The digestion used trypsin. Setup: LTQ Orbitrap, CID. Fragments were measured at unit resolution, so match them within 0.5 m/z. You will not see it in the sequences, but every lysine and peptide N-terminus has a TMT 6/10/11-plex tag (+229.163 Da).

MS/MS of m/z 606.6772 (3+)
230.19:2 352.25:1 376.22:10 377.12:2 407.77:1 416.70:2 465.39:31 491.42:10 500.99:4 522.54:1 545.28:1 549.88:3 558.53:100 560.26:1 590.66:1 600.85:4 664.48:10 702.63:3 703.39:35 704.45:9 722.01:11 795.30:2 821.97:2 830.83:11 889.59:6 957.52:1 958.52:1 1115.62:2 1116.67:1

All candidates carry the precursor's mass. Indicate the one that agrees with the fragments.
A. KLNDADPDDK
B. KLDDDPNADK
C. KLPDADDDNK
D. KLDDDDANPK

Choice A (KLNDADPDDK).

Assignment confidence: firm
Peaks accounted for:
* 376.22 = y1+
* 491.42 = y2+
* 703.39 = y4+
* 889.59 = y6+
* 465.39 = b4++
* 500.99 = b5++
* 1115.62 = b6+
* 558.53 = b6++
* 664.48 = b8++
* 722.01 = b9++
* 600.85 = parent-H2O+++
* 377.12 = y1+ 13C
* 704.45 = y4+ 13C
* 1116.67 = b6+ 13C